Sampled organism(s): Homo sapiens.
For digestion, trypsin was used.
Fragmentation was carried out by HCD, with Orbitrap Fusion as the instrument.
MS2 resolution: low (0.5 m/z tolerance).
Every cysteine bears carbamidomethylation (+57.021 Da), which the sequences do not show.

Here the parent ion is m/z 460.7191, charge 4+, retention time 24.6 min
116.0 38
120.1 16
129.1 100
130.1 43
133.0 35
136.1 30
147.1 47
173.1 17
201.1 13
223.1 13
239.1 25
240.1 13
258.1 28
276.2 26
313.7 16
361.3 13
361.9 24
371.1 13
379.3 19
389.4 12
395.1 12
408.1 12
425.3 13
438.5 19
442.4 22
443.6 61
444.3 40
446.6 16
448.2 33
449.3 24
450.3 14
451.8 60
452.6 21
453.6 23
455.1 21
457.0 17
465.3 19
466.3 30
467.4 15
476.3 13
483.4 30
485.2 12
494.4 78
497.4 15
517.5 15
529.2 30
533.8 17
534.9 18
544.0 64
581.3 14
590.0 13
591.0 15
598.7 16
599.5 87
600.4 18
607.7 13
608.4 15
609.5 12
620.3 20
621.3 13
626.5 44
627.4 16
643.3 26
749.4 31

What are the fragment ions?
ion	m/z
y1-H2O	129.1
y9++	494.4
y10++	544.0
y8++	443.6
y1	147.1
y7	749.4
Imm-Y	136.1
b4	466.3
y2-H2O	258.1
y2	276.2
y6	620.3
b3	379.3
b5++	313.7
y4	476.3

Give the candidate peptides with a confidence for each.
- KSYSCQVTHEGSTVEK [very strong]

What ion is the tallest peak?
The signal at m/z 129.1 corresponds to y1-H2O, namely the last residue (K), charge 1+ after loss of water.

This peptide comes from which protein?
Immunoglobulin lambda constant 3 (IGLC3, P0DOY3), residues 83 to 98.

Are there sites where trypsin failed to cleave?
The missed-cleavage count is 1, with no cut after K1.

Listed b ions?
b3, b4 and b5.